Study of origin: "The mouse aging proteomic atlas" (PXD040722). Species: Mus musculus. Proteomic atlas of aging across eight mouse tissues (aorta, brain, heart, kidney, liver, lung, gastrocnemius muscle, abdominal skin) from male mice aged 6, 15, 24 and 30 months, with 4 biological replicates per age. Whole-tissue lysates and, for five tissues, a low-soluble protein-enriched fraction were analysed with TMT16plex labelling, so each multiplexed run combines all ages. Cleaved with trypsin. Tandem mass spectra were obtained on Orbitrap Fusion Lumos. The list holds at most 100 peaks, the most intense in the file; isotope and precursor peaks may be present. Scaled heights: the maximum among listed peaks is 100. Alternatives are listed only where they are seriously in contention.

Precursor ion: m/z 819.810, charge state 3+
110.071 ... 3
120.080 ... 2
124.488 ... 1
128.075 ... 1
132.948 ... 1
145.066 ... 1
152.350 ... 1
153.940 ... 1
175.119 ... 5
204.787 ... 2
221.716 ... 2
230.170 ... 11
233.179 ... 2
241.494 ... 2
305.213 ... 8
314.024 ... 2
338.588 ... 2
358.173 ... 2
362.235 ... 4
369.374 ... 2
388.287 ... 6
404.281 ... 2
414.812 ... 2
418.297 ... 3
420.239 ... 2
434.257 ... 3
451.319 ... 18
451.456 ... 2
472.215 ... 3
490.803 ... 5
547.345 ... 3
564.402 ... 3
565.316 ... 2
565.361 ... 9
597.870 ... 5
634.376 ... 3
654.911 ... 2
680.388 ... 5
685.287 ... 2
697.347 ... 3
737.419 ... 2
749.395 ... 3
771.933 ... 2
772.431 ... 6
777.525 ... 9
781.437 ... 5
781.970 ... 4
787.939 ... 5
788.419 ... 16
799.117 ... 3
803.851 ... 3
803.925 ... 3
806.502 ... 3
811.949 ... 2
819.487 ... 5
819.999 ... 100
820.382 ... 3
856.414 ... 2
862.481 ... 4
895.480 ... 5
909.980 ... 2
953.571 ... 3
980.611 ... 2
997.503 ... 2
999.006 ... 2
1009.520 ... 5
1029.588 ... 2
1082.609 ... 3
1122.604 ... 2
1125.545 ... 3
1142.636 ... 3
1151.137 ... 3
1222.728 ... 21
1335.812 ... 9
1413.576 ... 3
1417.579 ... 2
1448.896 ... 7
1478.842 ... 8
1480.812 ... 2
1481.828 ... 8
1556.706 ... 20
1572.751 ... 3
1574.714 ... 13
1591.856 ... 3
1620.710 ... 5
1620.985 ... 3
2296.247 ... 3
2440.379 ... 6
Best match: [TMTpro]-K[TMTpro]GGEIEILNNTDNK[TMTpro]
Reliability: 0.98
Close rivals: none in contention
Mods: a TMTpro tag on the N-terminus, a TMTpro tag on K1 and a TMTpro tag on K14; Elemental formula: C88[13C]21H184N22[15N]6O34; Cleavages seen: 11 of 13; Measured neutral mass: 2456.408 Da; Residues the ladder does not order: K1-G3
Peaks accounted for: b6 1222.728 | y1 451.319 | b7 1335.812 | y2 565.361 | whole tag 305.213 | b8 1448.896 | y3 680.388 | y6 1009.520 | b4++ 490.803 | y4 781.437 | y5 895.480 | b9++ 781.970 | b5++ 547.345 | y11++ 803.925 | y7 1122.604